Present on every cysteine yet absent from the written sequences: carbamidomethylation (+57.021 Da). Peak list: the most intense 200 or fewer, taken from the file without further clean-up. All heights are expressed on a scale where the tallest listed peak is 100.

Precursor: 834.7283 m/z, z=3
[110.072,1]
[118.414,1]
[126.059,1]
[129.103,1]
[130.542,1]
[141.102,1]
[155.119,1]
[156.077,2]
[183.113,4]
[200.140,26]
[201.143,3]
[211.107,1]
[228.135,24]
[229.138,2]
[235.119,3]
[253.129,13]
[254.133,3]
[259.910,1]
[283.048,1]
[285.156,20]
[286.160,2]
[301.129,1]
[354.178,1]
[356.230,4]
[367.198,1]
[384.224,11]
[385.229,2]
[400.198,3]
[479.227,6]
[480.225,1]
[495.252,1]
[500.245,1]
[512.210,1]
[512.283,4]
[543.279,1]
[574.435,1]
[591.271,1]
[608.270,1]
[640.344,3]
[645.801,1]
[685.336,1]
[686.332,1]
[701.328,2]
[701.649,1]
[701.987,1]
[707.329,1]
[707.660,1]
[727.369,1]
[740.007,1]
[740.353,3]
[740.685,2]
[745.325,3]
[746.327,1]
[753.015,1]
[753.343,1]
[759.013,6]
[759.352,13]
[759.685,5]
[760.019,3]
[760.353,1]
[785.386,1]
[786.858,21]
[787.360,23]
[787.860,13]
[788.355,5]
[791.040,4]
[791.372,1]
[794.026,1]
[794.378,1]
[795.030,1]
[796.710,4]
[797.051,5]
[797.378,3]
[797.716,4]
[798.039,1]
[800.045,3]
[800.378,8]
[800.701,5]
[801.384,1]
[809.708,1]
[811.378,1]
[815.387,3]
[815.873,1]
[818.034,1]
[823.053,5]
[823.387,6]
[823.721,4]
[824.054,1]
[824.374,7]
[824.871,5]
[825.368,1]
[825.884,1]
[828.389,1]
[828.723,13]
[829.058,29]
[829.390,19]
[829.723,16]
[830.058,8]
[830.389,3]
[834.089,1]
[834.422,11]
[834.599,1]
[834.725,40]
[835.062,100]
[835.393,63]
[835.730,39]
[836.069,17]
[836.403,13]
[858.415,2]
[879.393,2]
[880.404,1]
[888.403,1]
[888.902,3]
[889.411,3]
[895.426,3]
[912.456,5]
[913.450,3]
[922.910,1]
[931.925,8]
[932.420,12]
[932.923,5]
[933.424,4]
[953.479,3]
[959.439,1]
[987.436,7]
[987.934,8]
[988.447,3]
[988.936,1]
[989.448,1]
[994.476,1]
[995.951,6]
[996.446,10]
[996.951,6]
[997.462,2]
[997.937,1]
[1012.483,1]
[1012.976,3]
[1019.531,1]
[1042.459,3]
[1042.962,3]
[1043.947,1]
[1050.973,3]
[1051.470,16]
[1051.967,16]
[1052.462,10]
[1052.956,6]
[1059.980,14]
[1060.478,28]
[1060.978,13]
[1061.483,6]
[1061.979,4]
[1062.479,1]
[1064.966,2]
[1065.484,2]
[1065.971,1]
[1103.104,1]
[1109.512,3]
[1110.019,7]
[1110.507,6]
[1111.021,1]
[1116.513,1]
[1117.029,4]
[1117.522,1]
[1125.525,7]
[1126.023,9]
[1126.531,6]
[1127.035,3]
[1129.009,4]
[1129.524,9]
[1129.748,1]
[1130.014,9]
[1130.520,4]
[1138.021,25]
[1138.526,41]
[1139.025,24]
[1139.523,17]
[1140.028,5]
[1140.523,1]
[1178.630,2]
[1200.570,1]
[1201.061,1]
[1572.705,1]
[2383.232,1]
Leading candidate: NLGVQQSQGWVHYM[Oxidation]IHEPEPH 99%
Mods: oxidation on M14; Calculated mass: 2501.1546 Da; Precursor mass error: +3.4 ppm; Explained intensity: 82%; From protein: Cyclin-dependent kinases regulatory subunit 1 (CKS1B, P61024); Residues: 45-65; Observed mass: 2501.163 Da; Order not shown by the fragments: W10-M14, P18-E19
Peak identities: {"835.062": "p^3 isotope", "835.393": "p^3 2nd isotope", "1138.526": "y19^2 isotope", "834.725": "p^3", "835.730": "p^3 3rd isotope", "829.058": "p-NH3^3", "1060.478": "y17^2 isotope", "200.140": "a2", "1138.021": "y19^2", "1139.025": "y19^2 2nd isotope", "228.135": "b2", "787.360": "y12-H2O^2 isotope", "786.858": "y12-H2O^2", "285.156": "b3", "829.390": "p-NH3^3 isotope", "1139.523": "y19^2 3rd isotope", "1051.967": "y17-NH3^2 isotope", "829.723": "p-NH3^3 2nd isotope", "1051.470": "y17-NH3^2", "1059.980": "y17^2", "1060.978": "y17^2 2nd isotope", "759.352": "y19^3 isotope", "787.860": "y12-H2O^2 2nd isotope", "828.723": "p-H2O^3", "253.129": "y2", "932.420": "y15^2 isotope", "384.224": "b4", "996.446": "y16^2 isotope", "1052.462": "y17-NH3^2 2nd isotope", "1129.524": "y19-NH3^2", "1126.023": "b19^2 isotope", "830.058": "p-NH3^3 3rd isotope", "931.925": "y15^2", "824.374": "y13^2", "1125.525": "b19^2", "1110.019": "y18^2 isotope", "987.436": "y8-H2O", "995.951": "y16^2", "1052.956": "y17-NH3^2 3rd isotope", "479.227": "y4", "1061.483": "y17^2 3rd isotope", "996.951": "y16^2 2nd isotope", "1126.531": "b19^2 2nd isotope", "759.013": "y19^3", "932.923": "y15^2 2nd isotope", "912.456": "b9", "759.685": "y19^3 2nd isotope", "824.871": "y13^2 isotope", "788.355": "y12-H2O^2 3rd isotope", "797.051": "y20^3 isotope", "1129.009": "y19-H2O^2", "356.230": "a4", "933.424": "y15^2 3rd isotope", "797.716": "y20^3 3rd isotope", "796.710": "y20^3", "512.283": "b5", "1109.512": "y18^2", "745.325": "y6", "760.019": "y19^3 3rd isotope", "895.426": "b9-NH3", "640.344": "b6", "1127.035": "b19^2 3rd isotope", "400.198": "VHY internal", "254.133": "y2 isotope", "235.119": "y2-H2O", "1012.976": "b17^2 isotope", "988.447": "y8-H2O isotope", "797.378": "y20^3 2nd isotope", "740.353": "b13-H2O^2", "201.143": "a2 isotope", "1050.973": "y17-H2O^2", "286.160": "b3 isotope", "156.077": "y1", "879.393": "y14-H2O^2", "229.138": "b2 isotope", "385.229": "b4 isotope", "858.415": "y7", "997.462": "y16^2 3rd isotope", "1572.705": "y12-H2O", "1012.483": "b17^2", "989.448": "y8-H2O 2nd isotope", "825.368": "y13^2 2nd isotope", "1116.513": "b19-H2O^2", "922.910": "y15-H2O^2", "746.327": "y6 isotope", "888.403": "y14^2", "301.129": "HY internal", "727.369": "b7", "740.007": "y18^3", "608.270": "y5", "211.107": "b2-NH3", "367.198": "b4-NH3", "495.252": "b5-NH3", "110.072": "Imm-H"}

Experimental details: The sample originates from Homo sapiens. Fragmentation type: HCD.